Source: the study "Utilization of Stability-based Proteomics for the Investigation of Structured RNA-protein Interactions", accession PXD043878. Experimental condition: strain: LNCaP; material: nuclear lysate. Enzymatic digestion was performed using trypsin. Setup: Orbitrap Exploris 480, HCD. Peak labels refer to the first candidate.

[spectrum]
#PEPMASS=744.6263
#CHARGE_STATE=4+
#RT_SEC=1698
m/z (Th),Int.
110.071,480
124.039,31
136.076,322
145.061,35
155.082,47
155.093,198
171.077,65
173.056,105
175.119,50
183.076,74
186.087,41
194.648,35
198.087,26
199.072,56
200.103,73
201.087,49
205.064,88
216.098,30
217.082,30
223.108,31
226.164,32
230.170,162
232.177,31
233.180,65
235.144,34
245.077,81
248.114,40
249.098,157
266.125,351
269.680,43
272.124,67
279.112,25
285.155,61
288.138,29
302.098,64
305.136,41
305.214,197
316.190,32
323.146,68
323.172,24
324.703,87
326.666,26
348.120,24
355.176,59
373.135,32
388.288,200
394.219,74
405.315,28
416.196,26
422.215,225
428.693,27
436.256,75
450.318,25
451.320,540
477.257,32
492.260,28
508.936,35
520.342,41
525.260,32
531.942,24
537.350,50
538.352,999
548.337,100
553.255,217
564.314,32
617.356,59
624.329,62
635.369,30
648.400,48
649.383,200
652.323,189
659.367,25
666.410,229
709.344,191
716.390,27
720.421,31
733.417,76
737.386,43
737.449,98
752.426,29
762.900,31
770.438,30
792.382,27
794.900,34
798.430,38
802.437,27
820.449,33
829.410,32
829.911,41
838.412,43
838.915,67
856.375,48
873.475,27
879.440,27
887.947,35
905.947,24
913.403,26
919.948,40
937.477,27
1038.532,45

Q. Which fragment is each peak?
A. y1+ 451.320; y1++ 226.164; y2+ 538.352; y2++ 269.680; y3+ 666.410; y4+ 737.449; y7+ 1038.532; b2+ 266.125; b3+ 323.146; b4+ 422.215; b5+ 553.255; b6+ 652.323; b6++ 326.666; b7+ 709.344; b7++ 355.176; b8+ 856.375; b8++ 428.693; b9+ 913.403; b11++ 737.386; b12++ 794.900; b13++ 838.412; b14++ 919.948; y2-H2O+ 520.342; y3-H2O+ 648.400; y3-NH3+ 649.383; y3-H2O++ 324.703; y4-NH3+ 720.421; b2-H2O+ 248.114; b2-NH3+ 249.098; b3-H2O+ 305.136; b8-CH4SO+ 792.382; b13-H2O++ 829.410; a4+ 394.219; a5+ 525.260; a6+ 624.329; GD-CO internal 145.061; GD internal 173.056; EA-H2O internal 183.076; QG internal 186.087; QS-H2O internal 198.087; AQ internal 200.103; EA internal 201.087; GM(+15.99) internal 205.064; QS internal 216.098; DE-CO internal 217.082; DE internal 245.077; VGD internal 272.124; QGV internal 285.155; GVM internal 288.138; GDE internal 302.098; GDEA internal 373.135; QGVM internal 416.196; K(+304.21)D internal 548.337; K(+304.21)DS-H2O internal 617.356; K(+304.21)DS internal 635.369; GQK(+304.21)D internal 733.417; K(+304.21)DSY internal 798.430; imm H 110.071; imm Y 136.076; cleaved tag 305.214; b13-H2O++ M+1 829.911; b13++ M+1 838.915

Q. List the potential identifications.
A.
  HQGVMVGM(+15.99)GQK(+304.21)DSYVGDEAQSK(+304.21) - 0.99

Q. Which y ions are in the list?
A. y1, y2, y3, y4 and y7.

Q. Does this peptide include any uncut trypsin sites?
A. Cleavage did not occur after K11; the total is 1.

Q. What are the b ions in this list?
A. b2, b3, b4, b5, b6, b7, b8, b9, b11, b12, b13 and b14.